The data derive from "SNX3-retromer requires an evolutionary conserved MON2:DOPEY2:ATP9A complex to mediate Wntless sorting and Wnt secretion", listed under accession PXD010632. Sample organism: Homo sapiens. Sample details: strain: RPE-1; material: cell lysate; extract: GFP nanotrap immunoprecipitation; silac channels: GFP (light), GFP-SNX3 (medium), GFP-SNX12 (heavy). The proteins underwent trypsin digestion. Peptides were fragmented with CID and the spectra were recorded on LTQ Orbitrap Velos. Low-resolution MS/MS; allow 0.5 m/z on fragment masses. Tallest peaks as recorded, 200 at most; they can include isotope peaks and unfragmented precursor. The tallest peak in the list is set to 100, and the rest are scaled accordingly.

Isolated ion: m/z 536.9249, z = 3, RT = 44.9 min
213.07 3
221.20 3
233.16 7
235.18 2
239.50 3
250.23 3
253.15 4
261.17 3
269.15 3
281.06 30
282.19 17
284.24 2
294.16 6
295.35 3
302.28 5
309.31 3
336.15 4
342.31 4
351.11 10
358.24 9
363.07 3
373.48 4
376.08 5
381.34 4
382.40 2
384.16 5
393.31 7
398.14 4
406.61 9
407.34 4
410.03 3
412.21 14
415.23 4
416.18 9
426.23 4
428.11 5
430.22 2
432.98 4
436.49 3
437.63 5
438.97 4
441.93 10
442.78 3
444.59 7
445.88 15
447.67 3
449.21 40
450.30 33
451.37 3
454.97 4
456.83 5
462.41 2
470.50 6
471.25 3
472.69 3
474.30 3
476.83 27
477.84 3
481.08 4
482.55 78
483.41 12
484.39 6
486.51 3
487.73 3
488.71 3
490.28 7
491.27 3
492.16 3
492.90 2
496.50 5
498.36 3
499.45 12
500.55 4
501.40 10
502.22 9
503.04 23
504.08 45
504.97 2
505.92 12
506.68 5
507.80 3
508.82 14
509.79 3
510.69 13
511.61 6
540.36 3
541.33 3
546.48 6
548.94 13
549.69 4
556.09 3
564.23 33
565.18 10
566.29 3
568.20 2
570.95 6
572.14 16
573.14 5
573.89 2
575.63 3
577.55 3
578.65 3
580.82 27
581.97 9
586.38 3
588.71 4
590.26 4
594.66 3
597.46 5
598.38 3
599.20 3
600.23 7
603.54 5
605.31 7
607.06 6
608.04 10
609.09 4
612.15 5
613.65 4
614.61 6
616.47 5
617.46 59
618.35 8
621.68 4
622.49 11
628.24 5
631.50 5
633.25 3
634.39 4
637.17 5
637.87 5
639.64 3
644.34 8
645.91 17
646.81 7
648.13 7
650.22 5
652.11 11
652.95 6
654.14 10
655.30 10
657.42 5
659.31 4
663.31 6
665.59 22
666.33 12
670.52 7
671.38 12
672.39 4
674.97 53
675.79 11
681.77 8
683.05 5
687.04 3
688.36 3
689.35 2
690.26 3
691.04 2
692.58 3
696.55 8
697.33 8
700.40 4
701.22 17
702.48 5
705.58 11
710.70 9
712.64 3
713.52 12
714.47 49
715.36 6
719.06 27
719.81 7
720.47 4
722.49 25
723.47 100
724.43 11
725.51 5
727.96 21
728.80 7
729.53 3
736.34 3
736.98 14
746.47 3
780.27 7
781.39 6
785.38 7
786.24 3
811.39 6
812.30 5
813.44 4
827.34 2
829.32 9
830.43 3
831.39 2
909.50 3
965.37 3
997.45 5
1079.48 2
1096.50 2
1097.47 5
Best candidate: YPDHMK(+8)QHDFFK(+8)
Conf.: 99%
Mods: a heavy SILAC label on K6 and a heavy SILAC label on K12
Chemical formula: C62[13C]12H101N15[15N]4O19S
Error: +0.2 ppm
Share of listed intensity explained: 28%
Source protein: Green fluorescent protein (GFP, P42212)
Residues: 74-85
Fragment ions: y11^2 at 723.47; y9^2 at 617.46; y10^2 at 674.97; y11-H2O^2 at 714.47; y3 at 449.21; y4 at 564.23; b9^2 at 580.82; b11^2 at 727.96; y5 at 701.22; b7-H2O^2 at 445.88; y8^2 at 548.94; b10^2 at 654.14; y4 M+1 at 565.18; y5^2 at 351.11; y6 at 829.32; b6 at 780.27; b3 at 376.08; y6 M+1 at 830.43; y8 at 1096.50